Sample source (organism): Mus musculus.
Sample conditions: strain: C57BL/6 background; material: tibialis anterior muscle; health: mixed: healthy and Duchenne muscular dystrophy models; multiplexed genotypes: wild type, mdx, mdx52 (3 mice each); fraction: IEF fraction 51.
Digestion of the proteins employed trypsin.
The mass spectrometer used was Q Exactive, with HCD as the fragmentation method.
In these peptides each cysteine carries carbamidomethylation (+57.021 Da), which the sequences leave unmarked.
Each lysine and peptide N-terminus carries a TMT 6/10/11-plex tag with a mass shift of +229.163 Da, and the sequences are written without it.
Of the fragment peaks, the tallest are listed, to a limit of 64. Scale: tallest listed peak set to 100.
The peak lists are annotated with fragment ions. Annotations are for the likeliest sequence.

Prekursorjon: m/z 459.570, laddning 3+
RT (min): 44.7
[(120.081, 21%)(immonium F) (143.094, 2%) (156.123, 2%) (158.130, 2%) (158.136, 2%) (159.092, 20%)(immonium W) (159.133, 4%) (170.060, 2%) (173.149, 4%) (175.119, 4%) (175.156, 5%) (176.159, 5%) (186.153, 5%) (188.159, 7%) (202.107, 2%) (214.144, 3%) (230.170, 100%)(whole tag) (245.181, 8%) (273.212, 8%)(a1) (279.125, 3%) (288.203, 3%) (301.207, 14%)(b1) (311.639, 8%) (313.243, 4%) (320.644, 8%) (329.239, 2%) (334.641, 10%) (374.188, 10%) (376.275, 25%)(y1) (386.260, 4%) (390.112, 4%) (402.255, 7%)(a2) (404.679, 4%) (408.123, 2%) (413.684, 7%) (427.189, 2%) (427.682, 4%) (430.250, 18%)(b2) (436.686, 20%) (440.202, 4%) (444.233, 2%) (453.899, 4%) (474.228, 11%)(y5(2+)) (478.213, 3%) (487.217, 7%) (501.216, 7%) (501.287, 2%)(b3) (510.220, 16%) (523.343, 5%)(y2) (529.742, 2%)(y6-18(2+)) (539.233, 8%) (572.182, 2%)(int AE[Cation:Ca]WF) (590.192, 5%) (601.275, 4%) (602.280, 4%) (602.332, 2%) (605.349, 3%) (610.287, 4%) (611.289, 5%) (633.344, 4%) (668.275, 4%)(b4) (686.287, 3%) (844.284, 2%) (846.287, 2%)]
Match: AEAEWFK plus a calcium ion in place of two protons (+37.947 Da), site not determined
Confidence in the match: good, 90%
Protein match: Titin (Ttn, A2ASS6)
Position in protein: 14818-14824
Species: Mus musculus
Neutral mass: 1375.688 Da